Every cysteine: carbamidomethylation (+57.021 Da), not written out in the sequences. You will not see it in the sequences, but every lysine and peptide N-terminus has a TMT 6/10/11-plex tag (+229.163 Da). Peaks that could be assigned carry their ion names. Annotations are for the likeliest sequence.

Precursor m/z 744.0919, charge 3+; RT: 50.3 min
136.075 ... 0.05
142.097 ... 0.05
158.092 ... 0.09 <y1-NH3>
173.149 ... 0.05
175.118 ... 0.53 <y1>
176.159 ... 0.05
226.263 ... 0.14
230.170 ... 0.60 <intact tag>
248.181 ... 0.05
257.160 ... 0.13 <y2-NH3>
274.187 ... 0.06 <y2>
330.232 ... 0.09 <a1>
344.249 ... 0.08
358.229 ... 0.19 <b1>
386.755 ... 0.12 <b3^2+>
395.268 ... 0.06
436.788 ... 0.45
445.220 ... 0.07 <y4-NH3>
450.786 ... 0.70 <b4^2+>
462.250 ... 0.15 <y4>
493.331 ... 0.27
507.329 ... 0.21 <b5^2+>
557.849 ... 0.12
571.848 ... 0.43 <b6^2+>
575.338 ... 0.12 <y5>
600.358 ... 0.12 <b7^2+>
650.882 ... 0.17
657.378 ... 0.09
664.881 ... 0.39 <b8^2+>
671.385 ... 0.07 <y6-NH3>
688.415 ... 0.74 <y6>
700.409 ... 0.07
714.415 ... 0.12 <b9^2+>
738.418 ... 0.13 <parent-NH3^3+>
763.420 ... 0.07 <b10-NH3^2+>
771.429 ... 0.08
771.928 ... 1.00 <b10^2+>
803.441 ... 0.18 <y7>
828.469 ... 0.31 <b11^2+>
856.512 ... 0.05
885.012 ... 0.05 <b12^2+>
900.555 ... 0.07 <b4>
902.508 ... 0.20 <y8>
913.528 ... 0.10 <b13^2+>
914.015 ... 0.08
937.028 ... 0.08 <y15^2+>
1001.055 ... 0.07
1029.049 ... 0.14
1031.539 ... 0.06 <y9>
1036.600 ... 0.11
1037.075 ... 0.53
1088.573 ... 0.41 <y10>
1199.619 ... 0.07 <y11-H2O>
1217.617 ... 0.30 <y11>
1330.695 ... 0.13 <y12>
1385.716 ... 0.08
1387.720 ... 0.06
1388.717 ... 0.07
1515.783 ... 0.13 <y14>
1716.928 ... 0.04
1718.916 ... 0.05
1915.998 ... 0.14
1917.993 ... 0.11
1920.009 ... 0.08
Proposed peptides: {"QKGQIEGEVDLIGMVR": "confident"}
Modified residues: only the fixed ones
Elemental formula: C91[13C]8H170N24[15N]2O29S
Monoisotopic mass: 2229.2557 Da
Mass error: -0.8 ppm
Backbone bonds with an ion: 15 of 15
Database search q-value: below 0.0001
From protein: Surfeit locus protein 1 (SURF1, Q15526)
Organism: Homo sapiens
Observed mass: 2229.254 Da

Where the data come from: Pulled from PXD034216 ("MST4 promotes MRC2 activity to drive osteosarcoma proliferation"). Material from Homo sapiens was analysed. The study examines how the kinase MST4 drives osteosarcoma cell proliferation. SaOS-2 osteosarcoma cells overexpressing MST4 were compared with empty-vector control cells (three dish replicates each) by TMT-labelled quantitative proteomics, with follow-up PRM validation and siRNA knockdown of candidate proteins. Experimental condition: strain: SaOS-2; material: osteosarcoma cells; tmt mix: MST4 overexpression and empty vector control, three replicates each. Enzyme: trypsin. MS2 spectra: HCD, acquired on Orbitrap Fusion.